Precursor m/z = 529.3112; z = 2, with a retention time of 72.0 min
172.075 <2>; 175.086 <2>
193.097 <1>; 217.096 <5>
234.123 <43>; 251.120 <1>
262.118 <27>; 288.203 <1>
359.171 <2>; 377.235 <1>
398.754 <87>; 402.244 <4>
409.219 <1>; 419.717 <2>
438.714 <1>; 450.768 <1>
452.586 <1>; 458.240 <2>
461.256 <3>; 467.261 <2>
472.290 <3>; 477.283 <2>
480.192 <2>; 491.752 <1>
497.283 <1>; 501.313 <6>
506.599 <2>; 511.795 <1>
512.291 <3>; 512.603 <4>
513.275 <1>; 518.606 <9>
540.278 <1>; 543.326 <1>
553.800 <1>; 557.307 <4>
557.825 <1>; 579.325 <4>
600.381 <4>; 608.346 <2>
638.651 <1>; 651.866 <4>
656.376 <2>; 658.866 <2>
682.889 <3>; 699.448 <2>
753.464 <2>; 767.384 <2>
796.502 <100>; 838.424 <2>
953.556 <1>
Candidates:
1) NFPVVVNIR | 0.99
Elemental formula: C49H80N14O12
Share of listed intensity explained: 79%
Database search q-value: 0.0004
Order not fixed by the main ion series: I8-R9
What each peak is:
172.075 <2> n/a; 175.086 <2> n/a
193.097 <1> n/a; 217.096 <5> n/a
234.123 <43> a2; 251.120 <1> n/a
262.118 <27> b2; 288.203 <1> y2
359.171 <2> b3; 377.235 <1> n/a
398.754 <87> y7^2+; 402.244 <4> y3
409.219 <1> n/a; 419.717 <2> n/a
438.714 <1> n/a; 450.768 <1> n/a
452.586 <1> n/a; 458.240 <2> b4
461.256 <3> n/a; 467.261 <2> n/a
472.290 <3> y8^2+; 477.283 <2> n/a
480.192 <2> n/a; 491.752 <1> n/a
497.283 <1> n/a; 501.313 <6> y4
506.599 <2> n/a; 511.795 <1> n/a
512.291 <3> n/a; 512.603 <4> n/a
513.275 <1> n/a; 518.606 <9> n/a
540.278 <1> b5-NH3; 543.326 <1> n/a
553.800 <1> n/a; 557.307 <4> b5
557.825 <1> n/a; 579.325 <4> n/a
600.381 <4> y5; 608.346 <2> n/a
638.651 <1> n/a; 651.866 <4> n/a
656.376 <2> b6; 658.866 <2> n/a
682.889 <3> n/a; 699.448 <2> y6
753.464 <2> n/a; 767.384 <2> n/a
796.502 <100> y7; 838.424 <2> n/a
953.556 <1> n/a

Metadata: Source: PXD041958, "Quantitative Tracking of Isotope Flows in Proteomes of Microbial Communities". Chemoautotrophic acid mine drainage biofilms grown in laboratory bioreactors with (15NH4)2SO4 as nitrogen source; whole-cell protein extract digested and analysed by LC-MS/MS on an LTQ Orbitrap Velos with Orbitrap MS2. Sample conditions: organism: acid mine drainage microbial community; material: biofilm; time: time point 0; setting: laboratory bioreactor, 40 °C, aerobic. Proteins were subjected to digestion with trypsin. Recorded with CID fragmentation (instrument: LTQ Orbitrap Velos).